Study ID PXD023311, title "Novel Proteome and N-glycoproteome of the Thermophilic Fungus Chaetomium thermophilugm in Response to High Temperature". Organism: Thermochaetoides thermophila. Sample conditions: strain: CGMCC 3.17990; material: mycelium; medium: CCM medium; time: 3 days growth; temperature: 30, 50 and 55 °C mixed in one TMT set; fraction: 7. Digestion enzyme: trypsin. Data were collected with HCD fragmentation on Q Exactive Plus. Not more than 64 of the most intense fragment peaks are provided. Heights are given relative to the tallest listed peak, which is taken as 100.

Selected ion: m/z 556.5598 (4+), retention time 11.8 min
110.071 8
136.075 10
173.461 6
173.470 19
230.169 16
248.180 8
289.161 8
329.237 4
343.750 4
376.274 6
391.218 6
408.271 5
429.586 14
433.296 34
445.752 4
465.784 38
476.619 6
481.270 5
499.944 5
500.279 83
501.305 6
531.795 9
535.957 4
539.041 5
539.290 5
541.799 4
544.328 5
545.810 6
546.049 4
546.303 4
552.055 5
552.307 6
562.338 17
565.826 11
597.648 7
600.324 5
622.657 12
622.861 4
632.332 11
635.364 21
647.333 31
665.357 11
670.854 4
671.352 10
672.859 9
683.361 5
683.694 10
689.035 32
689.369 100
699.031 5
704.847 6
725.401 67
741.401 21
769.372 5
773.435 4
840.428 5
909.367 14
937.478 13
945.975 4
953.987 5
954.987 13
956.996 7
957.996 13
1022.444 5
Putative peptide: [TMT6plex]-VK[TMT6plex]EDAERPDYEGK[TMT6plex] (confidence 0.99)
Calculated mass: 2222.2151 Da
Explained intensity: 54%
Bond coverage: 12 of 12
Order not fixed by the main ion series: none
Fragment matches: 376.274: y1 +K[TMT6plex], 433.296: y2 +G, 562.338: y3 +E, 725.401: y4 +Y, 840.428: y5 +D, 937.478: y6 +P, 647.333: y9++ +AER, 704.847: y10++ +D, 769.372: y11++ +E, 632.332: y12+++ +K[TMT6plex], 329.237: b1 +[TMT6plex]-V, 343.750: b2++ +K[TMT6plex], 408.271: b3++ +E, 465.784: b4++ +D, 501.305: b5++ +A, 565.826: b6++ +E, 429.586: b7+++ +R, 500.279: b9+++ +PD, 597.648: b11+++ +YE, 544.328: y3-H2O, 635.364: b7-NH3++, 741.401: b9-NH3++, 552.055: precursor-H2O++++, 552.307: precursor-NH3++++, 136.075: immonium Y, 230.169: tag ion